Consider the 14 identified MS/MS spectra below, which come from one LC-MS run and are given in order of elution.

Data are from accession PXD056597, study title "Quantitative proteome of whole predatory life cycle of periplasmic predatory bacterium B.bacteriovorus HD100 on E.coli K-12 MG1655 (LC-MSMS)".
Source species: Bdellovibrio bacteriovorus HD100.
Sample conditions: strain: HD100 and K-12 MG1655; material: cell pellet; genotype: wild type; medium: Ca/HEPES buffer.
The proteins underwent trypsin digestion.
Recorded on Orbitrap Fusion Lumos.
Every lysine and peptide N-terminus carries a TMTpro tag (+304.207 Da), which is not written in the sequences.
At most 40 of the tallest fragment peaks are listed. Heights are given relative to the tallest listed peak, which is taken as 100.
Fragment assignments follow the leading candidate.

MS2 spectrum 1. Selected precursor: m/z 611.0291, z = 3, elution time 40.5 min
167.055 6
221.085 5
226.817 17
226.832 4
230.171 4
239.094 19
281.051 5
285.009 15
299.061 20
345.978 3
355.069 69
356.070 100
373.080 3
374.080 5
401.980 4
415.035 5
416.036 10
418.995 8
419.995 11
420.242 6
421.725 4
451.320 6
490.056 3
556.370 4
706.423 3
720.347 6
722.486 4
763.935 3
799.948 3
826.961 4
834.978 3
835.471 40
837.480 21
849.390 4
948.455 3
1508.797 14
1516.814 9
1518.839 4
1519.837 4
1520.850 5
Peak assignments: 451.320 is y1 | 556.370 is y4++ | 706.423 is y7++ | 420.242 is b1 | 720.347 is b4 | 849.390 is b5 | 948.455 is b6
Peptide candidates: {"DANDEVKK": "90%"}
Modified residues: only the fixed ones
Error: -0.8 ppm
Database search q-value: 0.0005

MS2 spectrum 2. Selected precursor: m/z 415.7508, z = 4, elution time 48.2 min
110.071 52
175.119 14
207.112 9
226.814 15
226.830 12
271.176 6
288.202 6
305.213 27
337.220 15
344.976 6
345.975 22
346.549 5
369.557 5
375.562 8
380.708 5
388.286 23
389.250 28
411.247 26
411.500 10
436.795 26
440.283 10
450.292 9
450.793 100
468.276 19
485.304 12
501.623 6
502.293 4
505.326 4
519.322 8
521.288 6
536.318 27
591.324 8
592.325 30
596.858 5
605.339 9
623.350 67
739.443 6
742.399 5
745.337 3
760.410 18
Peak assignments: 175.119 is y1 | 288.202 is y2 | 389.250 is y3 | 536.318 is y4 | 623.350 is y5 | 760.410 is y6 | 380.708 is y6++ | 596.858 is y7++ | 468.276 is b1 | 450.793 is b2++ | 519.322 is b3++ | 346.549 is b3+++ | 375.562 is b4+++ | 271.176 is y2-NH3 | 605.339 is y5-H2O | 742.399 is y6-H2O | 440.283 is a1 | 411.247 is parent-H2O++++ | 110.071 is imm H | 305.213 is intact tag | 411.500 is parent-H2O++++ 13C
Peptide candidates: {"YKHSFTLR": "99%"}
Modified residues: only the fixed ones
Error: -0.8 ppm
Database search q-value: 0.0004

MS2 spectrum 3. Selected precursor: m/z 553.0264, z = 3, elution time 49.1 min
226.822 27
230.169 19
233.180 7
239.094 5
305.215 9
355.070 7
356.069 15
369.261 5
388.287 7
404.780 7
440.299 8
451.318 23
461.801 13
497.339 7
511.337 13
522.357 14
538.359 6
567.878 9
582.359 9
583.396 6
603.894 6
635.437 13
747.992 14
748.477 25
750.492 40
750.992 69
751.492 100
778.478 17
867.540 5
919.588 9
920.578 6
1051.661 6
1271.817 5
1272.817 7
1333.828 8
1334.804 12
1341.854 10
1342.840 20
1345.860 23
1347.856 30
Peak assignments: 451.318 is y1 | 582.359 is y2 | 778.478 is y4 | 369.261 is b1++ | 404.780 is b2++ | 440.299 is b3++ | 538.359 is b5++ | 305.215 is intact tag
Peptide candidates: {"KAAPVMK": "90%"}
Modified residues: only the fixed ones
Error: -0.3 ppm
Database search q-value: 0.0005

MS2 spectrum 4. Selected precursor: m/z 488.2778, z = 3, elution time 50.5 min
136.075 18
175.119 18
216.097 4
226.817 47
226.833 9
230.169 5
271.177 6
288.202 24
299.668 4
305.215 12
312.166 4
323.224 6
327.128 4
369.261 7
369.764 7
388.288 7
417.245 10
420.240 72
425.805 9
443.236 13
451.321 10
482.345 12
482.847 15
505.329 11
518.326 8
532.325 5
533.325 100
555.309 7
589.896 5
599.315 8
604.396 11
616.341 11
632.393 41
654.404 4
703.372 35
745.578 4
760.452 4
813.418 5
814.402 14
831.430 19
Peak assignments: 175.119 is y1 | 288.202 is y2 | 417.245 is y3 | 616.341 is y5 | 703.372 is y6 | 831.430 is y7 | 420.240 is b1 | 533.325 is b2 | 632.393 is b3 | 760.452 is b4 | 271.177 is y2-NH3 | 599.315 is y5-NH3 | 299.668 is y5-H2O++ | 813.418 is y7-H2O | 814.402 is y7-NH3 | 505.329 is a2 | 604.396 is a3 | 216.097 is int QS | 305.215 is intact tag
Peptide candidates: {"DLVQSQAEIR": "99%"}
Modified residues: only the fixed ones
Error: +0.3 ppm
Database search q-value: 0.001

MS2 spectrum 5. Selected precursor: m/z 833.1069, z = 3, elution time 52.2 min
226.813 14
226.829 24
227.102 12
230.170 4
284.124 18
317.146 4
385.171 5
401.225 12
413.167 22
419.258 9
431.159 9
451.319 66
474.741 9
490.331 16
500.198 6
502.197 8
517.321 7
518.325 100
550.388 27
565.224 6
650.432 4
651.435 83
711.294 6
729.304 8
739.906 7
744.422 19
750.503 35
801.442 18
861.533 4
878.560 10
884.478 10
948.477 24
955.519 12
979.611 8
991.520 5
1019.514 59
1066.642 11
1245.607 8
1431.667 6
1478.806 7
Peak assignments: 451.319 is y1 | 550.388 is y2 | 651.435 is y3 | 750.503 is y4 | 878.560 is y5 | 979.611 is y6 | 1066.642 is y7 | 1478.806 is y11 | 739.906 is y11++ | 419.258 is b2 | 518.325 is b3 | 744.422 is b5 | 801.442 is b6 | 948.477 is b7 | 1019.514 is b8 | 1245.607 is b10 | 1431.667 is b12 | 861.533 is y5-NH3 | 884.478 is b7-CH4SO | 955.519 is b8-CH4SO | 490.331 is a3 | 991.520 is a8 | 227.102 is int PE | 284.124 is int PEG | 317.146 is int STQ | 413.167 is int PEGE | 431.159 is int PEGM(ox) | 500.198 is int PEGES | 502.197 is int PEGM(ox)A
Peptide candidates: {"GGVPEGM(ox)APEGESTQVTVK": "99%"}
Modified residues: oxidation on M7
Error: -1.5 ppm
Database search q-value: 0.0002

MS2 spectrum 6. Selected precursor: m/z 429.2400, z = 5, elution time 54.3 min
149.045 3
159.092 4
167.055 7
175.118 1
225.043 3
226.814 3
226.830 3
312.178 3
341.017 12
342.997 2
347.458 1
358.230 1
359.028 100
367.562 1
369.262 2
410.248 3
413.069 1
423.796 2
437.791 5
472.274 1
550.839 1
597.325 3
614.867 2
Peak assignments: 175.118 is y1 | 312.178 is y2 | 597.325 is y4 | 369.262 is b1++ | 437.791 is b2++ | 550.839 is b4++ | 367.562 is b4+++ | 614.867 is b5++ | 410.248 is b5+++ | 472.274 is b6+++ | 159.092 is imm W
Peptide candidates: {"KHPEQWMWVHR": "99%"}
Modified residues: only the fixed ones
Error: +1.6 ppm
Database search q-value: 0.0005

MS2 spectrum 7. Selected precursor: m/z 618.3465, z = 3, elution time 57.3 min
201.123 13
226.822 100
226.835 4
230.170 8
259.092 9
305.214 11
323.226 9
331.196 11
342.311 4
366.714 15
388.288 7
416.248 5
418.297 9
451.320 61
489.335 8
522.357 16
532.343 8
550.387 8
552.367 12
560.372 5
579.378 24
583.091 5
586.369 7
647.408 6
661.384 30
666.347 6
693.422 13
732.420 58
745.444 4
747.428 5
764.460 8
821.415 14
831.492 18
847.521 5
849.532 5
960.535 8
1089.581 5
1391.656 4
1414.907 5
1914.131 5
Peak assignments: 451.320 is y1 | 522.357 is y2 | 579.378 is y3 | 693.422 is y4 | 764.460 is y5 | 418.297 is b1 | 532.343 is b2 | 661.384 is b3 | 732.420 is b4 | 831.492 is b5 | 960.535 is b6 | 1089.581 is b7 | 747.428 is y5-NH3 | 259.092 is int EE | 305.214 is intact tag
Peptide candidates: {"LNEAVEEANGAK": "99%"}
Modified residues: only the fixed ones
Error: -0.6 ppm
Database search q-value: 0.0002

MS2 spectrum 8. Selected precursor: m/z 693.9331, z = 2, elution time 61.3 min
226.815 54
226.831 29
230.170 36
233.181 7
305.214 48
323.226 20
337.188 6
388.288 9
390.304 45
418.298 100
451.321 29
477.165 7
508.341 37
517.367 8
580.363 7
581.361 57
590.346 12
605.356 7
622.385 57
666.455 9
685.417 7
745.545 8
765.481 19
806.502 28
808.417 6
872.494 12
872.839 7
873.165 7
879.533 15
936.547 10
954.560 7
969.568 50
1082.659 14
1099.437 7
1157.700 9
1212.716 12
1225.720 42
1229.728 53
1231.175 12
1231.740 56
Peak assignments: 451.321 is y1 | 508.341 is y2 | 622.385 is y3 | 806.502 is y5 | 969.568 is y6 | 418.298 is b1 | 581.361 is b2 | 765.481 is b4 | 879.533 is b5 | 936.547 is b6 | 605.356 is y3-NH3 | 390.304 is a1 | 666.455 is a3 | 685.417 is parent-NH3++ | 305.214 is intact tag
Peptide candidates: {"IYLANGK": "98%"}
Modified residues: only the fixed ones
Error: -0.8 ppm
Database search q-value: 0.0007

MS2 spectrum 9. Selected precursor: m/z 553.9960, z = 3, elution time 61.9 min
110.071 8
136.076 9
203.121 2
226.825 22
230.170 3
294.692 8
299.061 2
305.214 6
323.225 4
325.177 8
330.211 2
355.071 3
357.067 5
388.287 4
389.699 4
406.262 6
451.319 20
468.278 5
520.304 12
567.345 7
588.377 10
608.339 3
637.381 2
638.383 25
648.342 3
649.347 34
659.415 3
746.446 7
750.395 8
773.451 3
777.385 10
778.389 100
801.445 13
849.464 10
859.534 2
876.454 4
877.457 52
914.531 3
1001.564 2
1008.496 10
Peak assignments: 451.319 is y1 | 588.377 is y2 | 294.692 is y2++ | 659.415 is y3 | 330.211 is y3++ | 746.446 is y4 | 859.534 is y5 | 468.278 is b1 | 567.345 is b2 | 638.383 is b3 | 801.445 is b4 | 914.531 is b5 | 1001.564 is b6 | 773.451 is a4 | 110.071 is imm H | 136.076 is imm Y | 305.214 is intact tag
Peptide candidates: {"YVAYLSAHK": "99%"}
Modified residues: only the fixed ones
Error: +1.2 ppm
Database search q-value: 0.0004

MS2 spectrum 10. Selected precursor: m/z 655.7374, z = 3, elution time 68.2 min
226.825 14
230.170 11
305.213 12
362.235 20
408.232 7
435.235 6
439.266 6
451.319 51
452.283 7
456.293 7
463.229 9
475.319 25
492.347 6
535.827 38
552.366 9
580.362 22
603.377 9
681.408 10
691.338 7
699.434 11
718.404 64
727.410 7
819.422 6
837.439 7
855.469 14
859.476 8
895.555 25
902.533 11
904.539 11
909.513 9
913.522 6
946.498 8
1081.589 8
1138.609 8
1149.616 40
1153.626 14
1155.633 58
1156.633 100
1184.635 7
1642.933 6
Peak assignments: 451.319 is y1 | 552.366 is y2 | 699.434 is y3 | 895.555 is y5 | 535.827 is b4++ | 305.213 is intact tag
Peptide candidates: {"AFKDPVFTK": "99%"}
Modified residues: only the fixed ones
Error: -0.7 ppm
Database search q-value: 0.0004
Likely interfering peptide: GLQDPMPIDHIDAETTEK/4 at m/z 655.35, with 475.319 is b2 | 580.362 is y2 | 603.377 is b3 | 681.408 is y3 | 718.404 is b4 | 946.498 is b6 | 1156.633 is b8

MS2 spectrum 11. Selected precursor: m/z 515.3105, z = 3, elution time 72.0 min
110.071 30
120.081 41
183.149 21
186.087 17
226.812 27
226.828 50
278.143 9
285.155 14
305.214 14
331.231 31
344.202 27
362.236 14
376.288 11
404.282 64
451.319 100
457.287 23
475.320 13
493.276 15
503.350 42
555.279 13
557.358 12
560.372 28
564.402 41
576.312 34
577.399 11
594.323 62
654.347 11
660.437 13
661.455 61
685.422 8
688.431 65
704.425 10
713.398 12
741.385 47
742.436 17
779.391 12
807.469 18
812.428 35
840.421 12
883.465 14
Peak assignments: 451.319 is y1 | 564.402 is y2 | 661.455 is y3 | 331.231 is y3++ | 362.236 is b1 | 493.276 is b2 | 594.323 is b3 | 741.385 is b4 | 812.428 is b5 | 883.465 is b6 | 576.312 is b3-H2O | 713.398 is a4 | 120.081 is imm F | 305.214 is intact tag
Peptide candidates: {"GMTFAAPIK": "99%"}
Modified residues: only the fixed ones
Error: +0.5 ppm
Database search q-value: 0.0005
Likely interfering peptide: GITQWVHGWR/3 at m/z 515.29, with 475.320 is b2 | 555.279 is y4 | 654.347 is y5 | 704.425 is b4 | 840.421 is y6

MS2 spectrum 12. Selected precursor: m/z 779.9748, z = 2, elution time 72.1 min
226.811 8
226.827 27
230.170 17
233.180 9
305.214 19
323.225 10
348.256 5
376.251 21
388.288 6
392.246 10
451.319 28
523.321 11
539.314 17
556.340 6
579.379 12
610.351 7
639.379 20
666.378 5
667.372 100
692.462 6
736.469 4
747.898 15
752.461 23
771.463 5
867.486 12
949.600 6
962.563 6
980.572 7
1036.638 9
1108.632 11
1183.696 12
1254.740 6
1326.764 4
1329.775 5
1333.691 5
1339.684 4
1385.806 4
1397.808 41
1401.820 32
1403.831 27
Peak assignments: 451.319 is y1 | 579.379 is y2 | 692.462 is y3 | 949.600 is y6 | 1036.638 is y7 | 1183.696 is y8 | 376.251 is b1 | 523.321 is b2 | 610.351 is b3 | 667.372 is b4 | 867.486 is b6 | 980.572 is b7 | 1108.632 is b8 | 962.563 is b7-H2O | 348.256 is a1 | 639.379 is a4 | 771.463 is parent-NH3++ | 305.214 is intact tag
Peptide candidates: {"AFSGLSLQK": "99%"}
Modified residues: only the fixed ones
Error: -1.6 ppm
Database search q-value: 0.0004

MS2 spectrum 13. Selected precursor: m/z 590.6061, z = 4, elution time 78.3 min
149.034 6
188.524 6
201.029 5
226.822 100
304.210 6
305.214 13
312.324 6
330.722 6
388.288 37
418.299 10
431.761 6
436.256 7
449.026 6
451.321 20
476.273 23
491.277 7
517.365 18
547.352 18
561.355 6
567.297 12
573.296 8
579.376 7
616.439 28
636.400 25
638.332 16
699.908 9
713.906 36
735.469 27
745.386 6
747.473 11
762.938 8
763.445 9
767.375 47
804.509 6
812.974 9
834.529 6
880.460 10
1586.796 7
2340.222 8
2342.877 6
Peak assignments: 451.321 is y1 | 579.376 is y2 | 636.400 is y3 | 735.469 is y4 | 834.529 is y5 | 436.256 is b1 | 567.297 is b2 | 638.332 is b3 | 767.375 is b4 | 880.460 is b5 | 713.906 is b7++ | 763.445 is b8++ | 812.974 is b9++ | 305.214 is intact tag
Peptide candidates: {"MMAEINKVVVGQK": "99%"}
Modified residues: only the fixed ones
Error: +0.2 ppm
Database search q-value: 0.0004

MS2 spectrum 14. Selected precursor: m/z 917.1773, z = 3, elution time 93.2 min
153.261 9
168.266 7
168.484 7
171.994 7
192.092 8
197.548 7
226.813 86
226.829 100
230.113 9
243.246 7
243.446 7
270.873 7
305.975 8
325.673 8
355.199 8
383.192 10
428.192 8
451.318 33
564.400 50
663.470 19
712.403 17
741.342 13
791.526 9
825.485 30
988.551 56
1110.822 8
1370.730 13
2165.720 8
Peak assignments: 451.318 is y1 | 564.400 is y2 | 663.470 is y3 | 791.526 is y4 | 712.403 is b3 | 825.485 is b4 | 988.551 is b5 | 1370.730 is b9 | 230.113 is int TQ | 383.192 is int PDGI
Peptide candidates: {"LMYLYPDGITQEMVQVIK": "90%"}
Modified residues: only the fixed ones
Error: +0.3 ppm
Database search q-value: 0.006